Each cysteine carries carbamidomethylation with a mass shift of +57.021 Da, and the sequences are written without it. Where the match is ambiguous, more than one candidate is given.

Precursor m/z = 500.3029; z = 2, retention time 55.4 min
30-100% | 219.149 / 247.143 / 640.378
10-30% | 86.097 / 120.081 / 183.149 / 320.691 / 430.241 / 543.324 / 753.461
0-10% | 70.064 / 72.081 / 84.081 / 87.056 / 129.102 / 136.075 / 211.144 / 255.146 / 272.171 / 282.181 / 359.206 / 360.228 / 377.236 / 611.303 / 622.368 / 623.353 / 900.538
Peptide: VFLPIASPR
Confidence in the match: 0.99
Mods: none | Molecular formula: C48H78N12O11 | Monoisotopic mass: 998.5913 Da | Cleavages seen: 7 of 8 | Species: Sordaria macrospora | Observed mass: 998.591 Da
Fragment ions:
70.06 imm(P)
72.08 imm(V)
86.10 imm(L/I)
120.08 imm(F)
183.15 int LP-28
211.14 int LP
219.15 a2
247.14 b2
255.15 y2-17
272.17 y2
282.18 int PIA
320.69 y6^2
359.21 y3
360.23 b3
377.24 y7^2
430.24 y4
543.32 y5
622.37 y6-18
623.35 y6-17
640.38 y6
753.46 y7
900.54 y8

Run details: The origin of the sample is Sordaria macrospora. Sample conditions: strain: R19027 (wild type); genotype: wild type; genome: PRJNA391581; material: mycelium; time: 7 days; medium: BMM liquid medium; method: trypsin digestion, pH 8. Proteins were cut into peptides with trypsin.